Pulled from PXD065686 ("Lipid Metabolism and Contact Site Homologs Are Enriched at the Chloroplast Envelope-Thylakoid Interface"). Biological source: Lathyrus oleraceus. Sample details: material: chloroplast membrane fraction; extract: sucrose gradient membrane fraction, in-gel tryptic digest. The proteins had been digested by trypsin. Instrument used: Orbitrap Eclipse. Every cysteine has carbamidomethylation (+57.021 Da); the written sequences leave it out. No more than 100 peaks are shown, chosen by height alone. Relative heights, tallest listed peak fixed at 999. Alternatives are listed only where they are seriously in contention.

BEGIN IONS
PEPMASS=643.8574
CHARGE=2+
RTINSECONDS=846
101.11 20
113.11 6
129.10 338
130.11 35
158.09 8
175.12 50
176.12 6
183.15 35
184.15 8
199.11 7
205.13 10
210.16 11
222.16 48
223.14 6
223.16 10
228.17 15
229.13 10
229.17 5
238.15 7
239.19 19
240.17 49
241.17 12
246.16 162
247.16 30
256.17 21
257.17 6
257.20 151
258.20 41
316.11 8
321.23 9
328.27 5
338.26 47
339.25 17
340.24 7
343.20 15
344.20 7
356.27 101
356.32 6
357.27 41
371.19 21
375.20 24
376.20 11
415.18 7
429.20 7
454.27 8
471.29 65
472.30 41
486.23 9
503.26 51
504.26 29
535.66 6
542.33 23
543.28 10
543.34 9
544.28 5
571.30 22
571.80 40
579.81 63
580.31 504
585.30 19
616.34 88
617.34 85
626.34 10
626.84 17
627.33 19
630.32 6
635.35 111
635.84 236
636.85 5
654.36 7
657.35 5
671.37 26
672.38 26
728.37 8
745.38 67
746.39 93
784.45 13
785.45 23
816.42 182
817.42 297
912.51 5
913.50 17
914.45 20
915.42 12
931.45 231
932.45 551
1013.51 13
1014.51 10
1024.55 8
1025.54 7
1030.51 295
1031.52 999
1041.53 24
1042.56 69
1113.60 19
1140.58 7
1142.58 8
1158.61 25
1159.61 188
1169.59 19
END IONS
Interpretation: KKVDAELQEAR
ID confidence: almost certain
Modifications: none | Monoisotopic mass: 1285.6990 Da | Error: +1.0 ppm | Source protein: ATP synthase subunit b', chloroplastic (KIW84_020201, A0A9D5B718) | Protein positions: 225-235 | Order not fixed by the main ion series: none
Ion assignments: 175.12 (y1), 246.16 (y2), 375.20 (y3), 503.26 (y4), 616.34 (y5), 745.38 (y6), 816.42 (y7), 931.45 (y8), 1030.51 (y9), 1158.61 (y10), 579.81 (y10^2), 257.20 (b2), 356.27 (b3), 471.29 (b4), 542.33 (b5), 671.37 (b6), 784.45 (b7), 912.51 (b8), 158.09 (y1-17), 229.13 (y2-17), 486.23 (y4-17), 571.30 (y10-17^2), 239.19 (b2-18), 240.17 (b2-17), 338.26 (b3-18), 101.11 (a1), 328.27 (a3), 316.11 (DAE internal), 343.20 (KVD internal), 371.19 (ELQ internal), 415.18 (VDAE internal), 429.20 (DAEL internal), 176.12 (y1 M+1), 241.17 (b2-17 M+1), 247.16 (y2 M+1), 258.20 (b2 M+1), 344.20 (KVD internal M+1), 357.27 (b3 M+1), 376.20 (y3 M+1), 472.30 (b4 M+1), 504.26 (y4 M+1), 543.34 (b5 M+1)